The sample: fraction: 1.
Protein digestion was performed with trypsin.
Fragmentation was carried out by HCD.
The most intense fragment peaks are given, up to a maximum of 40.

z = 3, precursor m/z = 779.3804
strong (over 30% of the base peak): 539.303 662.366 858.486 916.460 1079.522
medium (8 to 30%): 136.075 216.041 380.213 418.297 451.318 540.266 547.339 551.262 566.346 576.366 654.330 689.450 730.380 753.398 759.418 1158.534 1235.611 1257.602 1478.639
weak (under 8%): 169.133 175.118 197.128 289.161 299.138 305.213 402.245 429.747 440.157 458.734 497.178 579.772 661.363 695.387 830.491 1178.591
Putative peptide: [TMTpro]-IEDPVY[Phospho]GVYYVDHINR (99%)
Formula: C98[13C]7H156N23[15N]2O33P
Intensity explained: 79%
Bonds covered: 15 of 15
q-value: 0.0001
Annotation: immonium Y at 136.08, internal-PV-CO at 169.13, y1 at 175.12, internal-PV at 197.13, immonium Y(ph) at 216.04, y2 at 289.16, tag ion at 305.21, y3 at 402.25, b1 at 418.30, internal-PVY[Phospho] at 440.16, y7^2 at 458.73, internal-PVY[Phospho]G at 497.18, y4 at 539.30, y8^2 at 540.27, b2 at 547.34, y5 at 654.33, b3 at 662.37, y6 at 753.40, b4 at 759.42, a5 at 830.49, b5 at 858.49, y7 at 916.46, y8 at 1079.52, b7 at 1158.53, y9 at 1178.59, y10 at 1235.61, b8 at 1257.60, y11 at 1478.64